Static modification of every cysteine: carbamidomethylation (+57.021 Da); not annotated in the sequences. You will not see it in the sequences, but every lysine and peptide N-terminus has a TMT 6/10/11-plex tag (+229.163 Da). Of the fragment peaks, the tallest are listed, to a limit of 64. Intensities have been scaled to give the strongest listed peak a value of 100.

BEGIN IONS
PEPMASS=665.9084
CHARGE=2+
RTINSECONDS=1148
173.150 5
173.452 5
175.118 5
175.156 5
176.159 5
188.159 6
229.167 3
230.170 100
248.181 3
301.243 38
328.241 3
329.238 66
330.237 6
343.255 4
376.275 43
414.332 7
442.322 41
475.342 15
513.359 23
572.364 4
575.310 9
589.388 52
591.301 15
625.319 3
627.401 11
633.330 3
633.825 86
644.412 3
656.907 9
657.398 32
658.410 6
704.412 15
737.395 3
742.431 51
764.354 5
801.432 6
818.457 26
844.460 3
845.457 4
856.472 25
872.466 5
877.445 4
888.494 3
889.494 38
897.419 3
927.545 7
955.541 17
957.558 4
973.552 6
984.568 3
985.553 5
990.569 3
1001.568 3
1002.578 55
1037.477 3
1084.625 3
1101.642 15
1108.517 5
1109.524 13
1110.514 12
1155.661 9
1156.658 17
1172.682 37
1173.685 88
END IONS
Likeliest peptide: VLANDNVK 99%
Modifications: only the fixed ones
Molecular formula: C53[13C]8H105N13[15N]2O17
Calculated monoisotopic mass: 1329.8022 Da
Matched intensity: 62%
Order taken from the database: none
Fragment annotation:
  376.275 y1
  475.342 y2
  589.388 y3
  704.412 y4
  818.457 y5
  889.494 y6
  1002.578 y7
  329.238 b1
  442.322 b2
  513.359 b3
  627.401 b4
  742.431 b5
  856.472 b6
  955.541 b7
  572.364 y3-NH3
  801.432 y5-NH3
  872.466 y6-NH3
  984.568 y7-H2O
  985.553 y7-NH3
  301.243 a1
  414.332 a2
  927.545 a7
  656.907 precursor-H2O(2+)
  657.398 precursor-NH3(2+)
  230.170 cleaved tag

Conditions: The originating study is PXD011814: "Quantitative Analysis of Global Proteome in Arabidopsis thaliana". Material from Arabidopsis thaliana was analysed. Liquid nitrogen grinding, urea lysis, TCA precipitation, trypsin digestion, TMT 6-plex labelling, high pH RP-HPLC into 18 fractions, nanoLC-MS/MS on Q Exactive with EASY-nLC 1000. Conditions of this sample: material: seedling. Peptides were produced with trypsin as the protease. The measurements used Q Exactive as the mass spectrometer and HCD for fragmentation.